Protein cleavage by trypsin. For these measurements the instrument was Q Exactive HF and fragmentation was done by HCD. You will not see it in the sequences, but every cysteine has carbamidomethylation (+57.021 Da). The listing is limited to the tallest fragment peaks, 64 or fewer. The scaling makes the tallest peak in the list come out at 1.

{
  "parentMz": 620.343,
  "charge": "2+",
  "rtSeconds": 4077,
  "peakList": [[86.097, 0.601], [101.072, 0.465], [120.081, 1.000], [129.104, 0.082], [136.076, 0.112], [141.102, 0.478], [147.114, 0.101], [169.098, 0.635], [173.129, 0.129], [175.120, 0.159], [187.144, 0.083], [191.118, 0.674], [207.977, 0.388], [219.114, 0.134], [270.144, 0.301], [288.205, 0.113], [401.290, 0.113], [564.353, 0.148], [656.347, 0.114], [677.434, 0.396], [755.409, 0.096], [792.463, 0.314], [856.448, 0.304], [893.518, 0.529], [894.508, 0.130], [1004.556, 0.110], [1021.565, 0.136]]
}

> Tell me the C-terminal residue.
Arginine (R)

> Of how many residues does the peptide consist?
10 residues long.

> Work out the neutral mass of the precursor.
By the relation M = (m/z − 1.00728) × 2, M is 1238.671 Da.

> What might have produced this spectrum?
AFQTDLYLLR
Chance of being right: 99%

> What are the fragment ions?
86.097 (imm(L/I)); 101.072 (imm(Q)); 120.081 (imm(F)); 136.076 (imm(Y)); 175.120 (y1); 191.118 (a2); 219.114 (b2); 288.205 (y2); 401.290 (y3); 564.353 (y4); 677.434 (y5); 792.463 (y6); 893.518 (y7); 1004.556 (y8-17); 1021.565 (y8)

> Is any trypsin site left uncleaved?
Count: 0.

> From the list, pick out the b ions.
b2.